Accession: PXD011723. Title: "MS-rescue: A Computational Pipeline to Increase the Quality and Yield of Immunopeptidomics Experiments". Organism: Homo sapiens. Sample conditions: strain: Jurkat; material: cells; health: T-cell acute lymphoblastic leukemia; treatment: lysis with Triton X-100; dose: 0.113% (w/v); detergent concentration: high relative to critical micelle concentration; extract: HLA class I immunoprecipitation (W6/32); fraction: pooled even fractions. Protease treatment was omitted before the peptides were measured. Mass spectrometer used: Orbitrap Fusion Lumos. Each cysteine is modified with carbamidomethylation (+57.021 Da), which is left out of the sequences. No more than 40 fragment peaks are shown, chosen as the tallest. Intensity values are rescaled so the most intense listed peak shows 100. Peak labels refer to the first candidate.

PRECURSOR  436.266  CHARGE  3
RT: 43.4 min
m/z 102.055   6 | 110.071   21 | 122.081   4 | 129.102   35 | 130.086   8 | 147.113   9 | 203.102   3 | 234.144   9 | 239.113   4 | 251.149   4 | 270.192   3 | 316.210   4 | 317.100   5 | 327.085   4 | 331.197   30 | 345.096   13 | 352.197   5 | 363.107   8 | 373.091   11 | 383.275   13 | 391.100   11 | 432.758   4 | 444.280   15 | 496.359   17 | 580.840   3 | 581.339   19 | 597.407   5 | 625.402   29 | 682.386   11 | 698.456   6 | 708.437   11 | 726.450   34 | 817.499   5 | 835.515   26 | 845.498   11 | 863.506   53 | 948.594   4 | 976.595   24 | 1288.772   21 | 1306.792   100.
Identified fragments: 147.11 (y1 +K); 234.14 (y2 +S); 331.20 (y3 +P); 444.28 (y4 +L); 581.34 (y5 +H); 682.39 (y6 +T); 270.19 (b2 +RL); 383.28 (b3 +L); 496.36 (b4 +L); 625.40 (b5 +E); 726.45 (b6 +T); 863.51 (b7 +H); 976.60 (b8 +L); 580.84 (b10²⁺ +PS); 129.10 (y1-H2O); 130.09 (y1-NH3); 708.44 (b6-H2O); 845.50 (b7-H2O); 597.41 (a5); 698.46 (a6); 835.52 (a7); 948.59 (a8); 239.11 (int. TH); 251.15 (int. HL); 352.20 (int. THL); 102.06 (E immonium); 110.07 (H immonium)
Ranking: {"RLLLETHLPSK": "secure"}
Share of listed intensity explained: 68%; Cleavages seen: 9 of 10; Species: Homo sapiens; Measured neutral mass: 1305.776 Da; Residues the ladder does not order: R1-L2